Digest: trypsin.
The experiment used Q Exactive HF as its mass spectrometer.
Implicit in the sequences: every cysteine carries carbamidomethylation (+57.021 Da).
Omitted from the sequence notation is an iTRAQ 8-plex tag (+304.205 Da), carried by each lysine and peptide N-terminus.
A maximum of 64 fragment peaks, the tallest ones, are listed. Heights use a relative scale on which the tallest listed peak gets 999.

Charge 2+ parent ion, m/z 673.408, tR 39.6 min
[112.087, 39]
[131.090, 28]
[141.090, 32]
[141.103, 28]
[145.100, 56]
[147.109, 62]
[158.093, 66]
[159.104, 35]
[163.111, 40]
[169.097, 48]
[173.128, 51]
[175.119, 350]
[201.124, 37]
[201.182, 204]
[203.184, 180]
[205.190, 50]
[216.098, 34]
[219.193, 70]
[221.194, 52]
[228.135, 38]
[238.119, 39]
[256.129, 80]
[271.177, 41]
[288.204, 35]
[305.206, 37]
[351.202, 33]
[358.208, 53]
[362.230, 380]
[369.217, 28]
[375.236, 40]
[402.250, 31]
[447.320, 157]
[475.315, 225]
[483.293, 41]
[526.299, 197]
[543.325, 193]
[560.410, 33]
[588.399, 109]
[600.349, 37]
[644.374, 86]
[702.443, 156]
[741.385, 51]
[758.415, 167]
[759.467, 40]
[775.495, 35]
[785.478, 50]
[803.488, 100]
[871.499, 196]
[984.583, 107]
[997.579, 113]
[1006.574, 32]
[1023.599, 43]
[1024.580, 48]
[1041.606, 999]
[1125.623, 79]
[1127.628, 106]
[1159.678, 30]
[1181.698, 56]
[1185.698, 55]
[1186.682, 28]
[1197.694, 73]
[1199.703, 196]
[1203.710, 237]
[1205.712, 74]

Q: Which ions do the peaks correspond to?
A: y1 (175.12), y2 (288.20), y3 (375.24), y5 (543.33), y6 (644.37), y7 (758.42), y8 (871.50), y9 (984.58), b1 (362.23), b2 (475.32), b3 (588.40), b4 (702.44), b5 (803.49), y1-NH3 (158.09), y2-NH3 (271.18), y3-NH3 (358.21), y5-NH3 (526.30), y7-NH3 (741.39), b5-H2O (785.48), b8-NH3 (1041.61), a2 (447.32), a3 (560.41), a5 (775.50), internal PA-CO (141.10), internal PA (169.10), internal SL-CO (173.13), internal SL (201.12), internal NT (216.10), internal LN (228.14), internal PAS-H2O (238.12), internal PAS (256.13), imm(R-NH3) (112.09)

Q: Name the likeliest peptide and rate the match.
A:
#1 GLLNTPASLR [very strong]

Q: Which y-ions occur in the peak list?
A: y1, y2, y3, y5, y6, y7, y8 and y9.